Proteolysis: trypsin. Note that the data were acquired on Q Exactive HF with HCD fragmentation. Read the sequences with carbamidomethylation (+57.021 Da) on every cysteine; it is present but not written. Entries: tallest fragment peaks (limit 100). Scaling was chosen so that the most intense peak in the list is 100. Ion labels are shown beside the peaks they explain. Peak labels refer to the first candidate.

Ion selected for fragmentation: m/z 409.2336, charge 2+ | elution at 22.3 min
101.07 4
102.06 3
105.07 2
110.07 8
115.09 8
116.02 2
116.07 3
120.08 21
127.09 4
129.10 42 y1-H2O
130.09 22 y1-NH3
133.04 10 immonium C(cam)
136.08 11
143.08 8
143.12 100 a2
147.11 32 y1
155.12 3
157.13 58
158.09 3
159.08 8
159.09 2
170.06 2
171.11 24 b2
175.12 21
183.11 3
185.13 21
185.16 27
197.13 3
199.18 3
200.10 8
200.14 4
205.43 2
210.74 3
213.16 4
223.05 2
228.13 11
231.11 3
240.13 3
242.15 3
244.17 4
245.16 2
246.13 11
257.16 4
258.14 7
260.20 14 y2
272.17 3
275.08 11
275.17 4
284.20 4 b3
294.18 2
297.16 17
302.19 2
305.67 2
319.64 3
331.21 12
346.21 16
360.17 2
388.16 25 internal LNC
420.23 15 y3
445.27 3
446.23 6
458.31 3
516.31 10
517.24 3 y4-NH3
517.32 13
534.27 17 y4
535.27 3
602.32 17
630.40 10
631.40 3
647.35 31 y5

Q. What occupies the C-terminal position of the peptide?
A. K, that is, lysine.

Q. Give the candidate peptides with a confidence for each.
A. AVLNCIK
ID confidence: fairly confident, 95%

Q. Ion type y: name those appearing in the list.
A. y1, y2, y3, y4 and y5.

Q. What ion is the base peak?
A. m/z 143.12 is identified as a2, representing the first 2 residues (AV), charge 1+, minus CO.